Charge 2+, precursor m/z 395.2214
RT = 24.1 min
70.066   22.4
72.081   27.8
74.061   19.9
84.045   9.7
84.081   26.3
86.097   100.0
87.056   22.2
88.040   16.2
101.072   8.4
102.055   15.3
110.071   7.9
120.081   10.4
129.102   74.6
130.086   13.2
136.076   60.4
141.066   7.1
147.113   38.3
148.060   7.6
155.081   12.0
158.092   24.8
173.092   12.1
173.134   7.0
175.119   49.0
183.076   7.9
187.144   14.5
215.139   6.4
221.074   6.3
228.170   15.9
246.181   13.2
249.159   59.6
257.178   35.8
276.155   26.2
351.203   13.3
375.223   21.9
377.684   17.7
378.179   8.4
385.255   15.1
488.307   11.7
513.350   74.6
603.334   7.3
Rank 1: EATIVKE, probability 95%
Modified residues: none
Precursor error: +0.3 ppm
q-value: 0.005
From protein: Insulin receptor substrate 2 (IRS2, Q9Y4H2)
Species: Homo sapiens
Observed mass: 788.428 Da
Interpreted peaks:
148.060  y1
276.155  y2
375.223  y3
488.307  y4
183.076  b2-18
102.055  a1
173.092  a2
72.081  immonium V
74.061  immonium T
84.045  immonium E-18
84.081  immonium K-17
86.097  immonium L/I

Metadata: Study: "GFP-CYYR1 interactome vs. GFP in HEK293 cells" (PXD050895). Organism of origin: Homo sapiens. Digest: trypsin. The spectra come from Q Exactive HF-X, and fragmentation was by HCD.